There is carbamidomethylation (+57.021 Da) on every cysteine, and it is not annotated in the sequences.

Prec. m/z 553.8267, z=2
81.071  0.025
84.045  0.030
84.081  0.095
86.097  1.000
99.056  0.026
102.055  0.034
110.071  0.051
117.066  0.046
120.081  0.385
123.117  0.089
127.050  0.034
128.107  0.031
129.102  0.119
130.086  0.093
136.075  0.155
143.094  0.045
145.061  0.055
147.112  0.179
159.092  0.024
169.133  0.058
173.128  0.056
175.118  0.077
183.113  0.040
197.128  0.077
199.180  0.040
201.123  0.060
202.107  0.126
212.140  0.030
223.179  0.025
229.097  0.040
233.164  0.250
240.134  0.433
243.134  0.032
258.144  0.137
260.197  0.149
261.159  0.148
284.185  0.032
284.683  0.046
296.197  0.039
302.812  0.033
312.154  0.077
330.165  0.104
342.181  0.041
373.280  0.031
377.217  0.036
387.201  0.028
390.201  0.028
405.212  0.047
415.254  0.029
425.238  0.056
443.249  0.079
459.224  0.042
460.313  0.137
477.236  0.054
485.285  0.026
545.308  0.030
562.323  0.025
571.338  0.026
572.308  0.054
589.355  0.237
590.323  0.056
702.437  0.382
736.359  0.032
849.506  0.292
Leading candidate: GSLFIESLIK
Match probability: 99%
Runners-up: none in contention
PTMs: none
Molecular formula: C52H87N11O15
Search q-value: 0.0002
Source protein: Caspase-1 (Casp1, P29452)
Species: Mus musculus
Precursor neutral mass: 1105.639 Da
Stretches of unproven order: G1-S2
Peak identities:
84.045 → imm E-H2O
84.081 → imm K-NH3
86.097 → imm L/I
102.055 → imm E
117.066 → a2
120.081 → imm F
127.050 → b2-H2O
129.102 → y1-H2O
130.086 → y1-NH3
145.061 → b2
147.112 → y1
173.128 → int SL-CO
183.113 → int SL-H2O
201.123 → int SL
233.164 → int LF-CO
240.134 → b3-H2O
243.134 → int IE
258.144 → b3
260.197 → y2
261.159 → int LF
312.154 → int IES-H2O
330.165 → int IES
373.280 → y3
377.217 → a4
387.201 → b4-H2O
390.201 → int FIE
405.212 → b4
443.249 → int IESL
460.313 → y4
477.236 → int FIES
545.308 → parent-NH3²⁺
571.338 → y5-H2O
589.355 → y5
702.437 → y6
849.506 → y7

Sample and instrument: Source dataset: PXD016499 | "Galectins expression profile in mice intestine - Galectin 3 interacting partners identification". Species of origin: Mus musculus. Jejunum enterocyte lysates (Triton X-100/NP40); lactose-agarose pull-down with on-bead trypsin/LysC digestion, or Gal3-His Ni-NTA pull-down, SDS-PAGE band, in-gel digestion, StageTip desalting; nanoLC-MS/MS on Q Exactive HF-X or Orbitrap Fusion. The protease here was trypsin. The fragmentation method was HCD.